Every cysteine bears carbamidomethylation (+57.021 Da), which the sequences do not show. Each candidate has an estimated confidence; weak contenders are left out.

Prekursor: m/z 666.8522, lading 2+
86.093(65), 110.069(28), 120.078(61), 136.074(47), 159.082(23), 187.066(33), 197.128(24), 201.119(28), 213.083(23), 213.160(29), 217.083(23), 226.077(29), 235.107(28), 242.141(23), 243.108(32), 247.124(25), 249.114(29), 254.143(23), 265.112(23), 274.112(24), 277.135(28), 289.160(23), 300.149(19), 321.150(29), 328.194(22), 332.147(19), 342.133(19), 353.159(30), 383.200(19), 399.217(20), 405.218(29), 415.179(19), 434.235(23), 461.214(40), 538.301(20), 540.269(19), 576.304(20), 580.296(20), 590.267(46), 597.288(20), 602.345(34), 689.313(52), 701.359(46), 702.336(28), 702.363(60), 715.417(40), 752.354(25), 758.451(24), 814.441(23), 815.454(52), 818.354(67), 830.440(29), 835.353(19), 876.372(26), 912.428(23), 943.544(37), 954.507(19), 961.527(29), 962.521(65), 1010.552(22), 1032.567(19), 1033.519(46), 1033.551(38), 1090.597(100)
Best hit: NQFLDIWQLR [confident]
Formula: C62H93N17O16 | Calculated monoisotopic mass: 1331.6986 Da | Mass error: -6.6 ppm | Matched intensity: 16% | Bond coverage: 5 of 9 | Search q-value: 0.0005 | From protein: E3 ubiquitin-protein ligase RNF213 (RNF213, Q63HN8) | Organism: Homo sapiens | Precursor neutral mass: 1331.690 Da | Order taken from the database: N1-Q2, W7-R10
Fragment matches: 120.078 F immonium, 243.108 b2, 602.345 y4, 715.417 y5, 830.440 y6, 943.544 y7, 1090.597 y8

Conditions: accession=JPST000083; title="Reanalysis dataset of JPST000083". Sample: Homo sapiens. Proteolysis was carried out with trypsin. MS used: TripleTOF 5600.